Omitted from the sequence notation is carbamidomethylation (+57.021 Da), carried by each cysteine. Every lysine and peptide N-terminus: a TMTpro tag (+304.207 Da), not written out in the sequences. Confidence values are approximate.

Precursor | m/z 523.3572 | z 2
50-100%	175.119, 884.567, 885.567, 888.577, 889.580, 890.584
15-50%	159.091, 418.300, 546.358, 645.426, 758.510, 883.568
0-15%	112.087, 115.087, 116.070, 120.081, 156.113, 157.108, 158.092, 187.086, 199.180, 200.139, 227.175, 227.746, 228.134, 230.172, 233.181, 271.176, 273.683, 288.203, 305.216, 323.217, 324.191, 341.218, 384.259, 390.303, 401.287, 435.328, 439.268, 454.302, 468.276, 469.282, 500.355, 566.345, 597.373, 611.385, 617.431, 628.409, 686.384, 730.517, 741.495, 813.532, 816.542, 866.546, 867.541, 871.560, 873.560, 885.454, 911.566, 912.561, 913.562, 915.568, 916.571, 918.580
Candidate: LGAVILR
Match probability: 95%
PTMs: only the fixed ones; Chemical formula: C42[13C]7H89N11[15N]2O11; Monoisotopic mass: 1044.6980 Da; Precursor mass error: +1.8 ppm; Backbone bonds with an ion: 5 of 6; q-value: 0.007
Fragment ions: 112.087 [Imm-R-17]; 157.108 [y1-18]; 158.092 [y1-17]; 175.119 [y1]; 228.134 [GAV internal]; 271.176 [y2-17]; 288.203 [y2]; 305.216 [intact tag]; 341.218 [GAVI internal]; 384.259 [y3-17]; 390.303 [a1]; 401.287 [y3]; 418.300 [b1]; 500.355 [y4]; 546.358 [b3]; 611.385 [y6-17]; 617.431 [a4]; 628.409 [y6]; 645.426 [b4]; 730.517 [a5]; 758.510 [b5]

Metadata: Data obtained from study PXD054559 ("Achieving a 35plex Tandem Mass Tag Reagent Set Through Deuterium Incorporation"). The biological material was derived from Homo sapiens. Sample conditions: material: cells. Protease: trypsin. Fragmentation | HCD.